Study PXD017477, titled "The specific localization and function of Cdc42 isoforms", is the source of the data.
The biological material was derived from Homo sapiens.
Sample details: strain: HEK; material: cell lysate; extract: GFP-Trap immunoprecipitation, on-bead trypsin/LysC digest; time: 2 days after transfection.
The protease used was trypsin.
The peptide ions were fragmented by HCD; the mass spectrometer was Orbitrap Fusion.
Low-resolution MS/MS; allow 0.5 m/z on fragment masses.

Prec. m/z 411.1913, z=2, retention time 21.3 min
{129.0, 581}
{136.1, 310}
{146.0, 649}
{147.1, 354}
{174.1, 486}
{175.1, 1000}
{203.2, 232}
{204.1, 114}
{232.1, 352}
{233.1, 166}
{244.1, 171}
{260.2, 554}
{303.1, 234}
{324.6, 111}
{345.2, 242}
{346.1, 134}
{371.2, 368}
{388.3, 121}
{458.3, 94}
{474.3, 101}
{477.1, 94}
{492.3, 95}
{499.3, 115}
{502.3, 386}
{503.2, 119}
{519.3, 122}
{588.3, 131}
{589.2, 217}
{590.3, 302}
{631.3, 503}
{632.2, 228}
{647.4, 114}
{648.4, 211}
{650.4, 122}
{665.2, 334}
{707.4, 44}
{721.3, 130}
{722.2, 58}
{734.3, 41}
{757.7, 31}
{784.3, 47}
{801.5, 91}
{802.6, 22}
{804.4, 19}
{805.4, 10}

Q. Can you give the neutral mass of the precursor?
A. The neutral mass is 820.368 Da, from (m/z − 1.00728) × 2.

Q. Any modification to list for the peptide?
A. Nope.

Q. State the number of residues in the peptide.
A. Length: 7 residues.

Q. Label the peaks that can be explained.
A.
- y4, 519.3
- y4 2+, 260.2
- y5, 647.4
- y6, 734.3
- y1 or b2, 175.1
- b3 or y2, 303.1

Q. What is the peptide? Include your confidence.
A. SSQESQR [99%]

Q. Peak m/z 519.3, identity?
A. The ion y4 gives the peak at m/z 519.3; it corresponds to the last 4 residues (ESQR), charge 1+.

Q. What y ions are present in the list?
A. y4, y5 and y6.

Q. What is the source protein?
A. Sodium bicarbonate cotransporter 3 (SLC4A7, Q9Y6M7), residues 323 to 329.

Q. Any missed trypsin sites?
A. Zero.